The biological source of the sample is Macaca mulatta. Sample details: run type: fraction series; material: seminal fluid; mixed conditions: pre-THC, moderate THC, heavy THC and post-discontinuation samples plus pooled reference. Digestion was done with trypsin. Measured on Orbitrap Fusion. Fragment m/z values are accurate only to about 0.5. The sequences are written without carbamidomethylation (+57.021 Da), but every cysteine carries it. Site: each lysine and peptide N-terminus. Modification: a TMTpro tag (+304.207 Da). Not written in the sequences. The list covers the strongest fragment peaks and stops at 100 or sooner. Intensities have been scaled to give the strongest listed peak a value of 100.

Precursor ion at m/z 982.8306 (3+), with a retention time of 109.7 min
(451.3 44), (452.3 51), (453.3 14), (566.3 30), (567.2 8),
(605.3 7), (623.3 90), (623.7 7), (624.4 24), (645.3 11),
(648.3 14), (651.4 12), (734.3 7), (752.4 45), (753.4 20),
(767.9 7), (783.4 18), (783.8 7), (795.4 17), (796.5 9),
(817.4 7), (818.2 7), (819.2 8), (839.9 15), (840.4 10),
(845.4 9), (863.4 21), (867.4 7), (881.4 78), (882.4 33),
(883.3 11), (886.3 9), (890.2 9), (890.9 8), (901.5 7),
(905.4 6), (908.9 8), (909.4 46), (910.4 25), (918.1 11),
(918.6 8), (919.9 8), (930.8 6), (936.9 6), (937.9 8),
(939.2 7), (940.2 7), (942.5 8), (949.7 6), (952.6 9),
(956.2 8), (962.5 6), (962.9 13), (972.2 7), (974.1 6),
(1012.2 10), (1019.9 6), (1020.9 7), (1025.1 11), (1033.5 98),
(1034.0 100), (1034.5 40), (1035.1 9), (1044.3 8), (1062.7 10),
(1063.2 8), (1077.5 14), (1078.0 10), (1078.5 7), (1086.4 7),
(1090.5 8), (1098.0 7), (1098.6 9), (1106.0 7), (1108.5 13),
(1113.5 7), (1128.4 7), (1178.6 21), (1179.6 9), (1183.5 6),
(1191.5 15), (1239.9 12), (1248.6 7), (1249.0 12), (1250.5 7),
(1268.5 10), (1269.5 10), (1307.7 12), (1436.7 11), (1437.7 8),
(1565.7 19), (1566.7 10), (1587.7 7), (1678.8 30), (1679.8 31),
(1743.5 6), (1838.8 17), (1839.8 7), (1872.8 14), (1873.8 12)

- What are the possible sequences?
  FPVFNPATEEELCQVEEGDK (prob. 99%)

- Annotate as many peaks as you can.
  * 1034.0 = b15++
* 623.3 = y3
* 881.4 = y5
* 452.3 = b1
* 909.4 = b5
* 752.4 = y4
* 451.3 = y1
* 882.4 = y5 13C
* 1679.8 = b12 13C
* 566.3 = y2
* 1678.8 = b12
* 910.4 = b5 13C
* 1178.6 = b8
* 863.4 = y5-H2O
* 753.4 = y4 13C
* 1565.7 = b11
* 783.4 = b11++
* 795.4 = b4
* 1838.8 = b13
* 839.9 = b12++
* 453.3 = b1 13C
* 648.3 = b3
* 1077.5 = b7
* 1108.5 = y7
* 1249.0 = b19++
* 1307.7 = b9
* 1436.7 = b10
* 1268.5 = y8
* 1566.7 = b11 13C
* 796.5 = b4 13C
* 1179.6 = b8 13C
* 1437.7 = b10 13C
* 567.2 = y2 13C
* 919.9 = b13++
* 1090.5 = y7-H2O
* 605.3 = y3-H2O
* 1839.8 = b13 13C
* 734.3 = y4-H2O
* 1098.0 = b16++
* 1250.5 = y8-H2O
* 1019.9 = y15++